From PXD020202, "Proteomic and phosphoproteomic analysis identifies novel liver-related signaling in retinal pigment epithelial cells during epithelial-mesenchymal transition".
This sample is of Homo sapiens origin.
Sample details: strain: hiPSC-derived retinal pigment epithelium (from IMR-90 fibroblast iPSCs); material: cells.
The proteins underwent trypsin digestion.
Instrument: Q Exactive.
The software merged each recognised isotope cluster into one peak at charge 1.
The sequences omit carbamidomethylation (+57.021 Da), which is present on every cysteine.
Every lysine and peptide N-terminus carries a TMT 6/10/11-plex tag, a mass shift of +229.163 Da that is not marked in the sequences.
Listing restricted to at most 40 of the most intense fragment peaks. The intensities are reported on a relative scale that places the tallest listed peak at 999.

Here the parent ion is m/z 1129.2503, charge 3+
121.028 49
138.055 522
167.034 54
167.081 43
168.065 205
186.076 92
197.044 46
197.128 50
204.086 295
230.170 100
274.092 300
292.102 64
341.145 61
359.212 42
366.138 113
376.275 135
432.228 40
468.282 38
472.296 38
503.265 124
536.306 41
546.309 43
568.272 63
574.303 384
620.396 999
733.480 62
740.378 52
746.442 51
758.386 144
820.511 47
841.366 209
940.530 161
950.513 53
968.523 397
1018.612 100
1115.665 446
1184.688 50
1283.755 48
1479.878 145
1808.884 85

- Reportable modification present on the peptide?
  Yes. On the peptide: phosphorylation on S21.

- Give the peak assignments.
  620.396: y3 | 1115.665: y8 | 968.523: b8 | 574.303: b4 | 940.530: a8 | 1479.878: y12-H3PO4 | 758.386: b6 | 376.275: y1 | 503.265: b3 | 230.170: tag ion | 1018.612: y7 | 1808.884: b17 | 568.272: internal-PGADNL | 733.480: y4 | 341.145: internal-PGAD | 950.513: b8-H2O | 740.378: b6-H2O | 1184.688: y9-H3PO4 | 197.128: internal-PV | 1283.755: y10-H3PO4 | 820.511: y5 | 546.309: a4 | 432.228: b2

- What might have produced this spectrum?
  DSAAPSPIPGADNLSADPVVS[+79.9663]PPTSIPFK
Posterior probability: 0.99
Other candidates: -

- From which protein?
  FK506-binding protein 15 (FKBP15, Q5T1M5), residues 306 to 334.

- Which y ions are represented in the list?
  y1, y3, y4, y5, y7 and y8.